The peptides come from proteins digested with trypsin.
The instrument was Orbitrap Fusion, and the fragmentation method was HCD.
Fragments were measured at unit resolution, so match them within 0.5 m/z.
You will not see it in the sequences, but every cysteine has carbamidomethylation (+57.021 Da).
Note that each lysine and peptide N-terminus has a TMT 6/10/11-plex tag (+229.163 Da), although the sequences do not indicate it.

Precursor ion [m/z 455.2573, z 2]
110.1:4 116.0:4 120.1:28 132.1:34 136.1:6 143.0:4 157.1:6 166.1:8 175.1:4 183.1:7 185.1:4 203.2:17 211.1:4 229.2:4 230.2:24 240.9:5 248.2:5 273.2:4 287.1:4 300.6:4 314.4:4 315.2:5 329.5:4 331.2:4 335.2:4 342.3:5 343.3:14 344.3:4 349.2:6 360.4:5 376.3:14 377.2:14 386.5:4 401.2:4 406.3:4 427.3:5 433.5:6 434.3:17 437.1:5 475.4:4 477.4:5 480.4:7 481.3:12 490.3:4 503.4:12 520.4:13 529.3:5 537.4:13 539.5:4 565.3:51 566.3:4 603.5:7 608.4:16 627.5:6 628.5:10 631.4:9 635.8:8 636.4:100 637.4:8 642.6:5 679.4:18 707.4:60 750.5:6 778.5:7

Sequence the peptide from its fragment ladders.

At charge 2+, a precursor m/z of 455.2573 gives a neutral mass of 908.500 Da.

b ladder (N-terminus first), start = proton (1.007):
b2 434.3: +433.3 = a gap that may be F + G, or G + M(+15.99), after taking off the terminal +229.16 (this step gives no order)
b3 565.3: +131.0 = M
b4 636.4: +71.1 = A
b5 707.4: +71.0 = A
b6 778.5: +71.1 = A
Remaining mass between the last b ion and MH+ - H2O: 113.0 = L/I

Together the steps give [433.3 Da]MAAAL, with each open stretch written as its mass. L stands for leucine or isoleucine, which have the same mass.

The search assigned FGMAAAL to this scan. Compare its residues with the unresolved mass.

[TMT6plex]-FG accounts for the 433.3 gap (calc. 433.253).
Whole peptide: calculated 908.499 Da, measured 908.500.

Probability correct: 0.99
Assigned peaks: 132.1 = y1, 203.2 = y2, 434.3 = b2, 565.3 = b3, 636.4 = b4, 707.4 = b5, 778.5 = b6, 349.2 = a1, 406.3 = a2, 537.4 = a3, 608.4 = a4, 679.4 = a5, 750.5 = a6, 120.1 = immonium F, 566.3 = b3 iso1, 637.4 = b4 iso1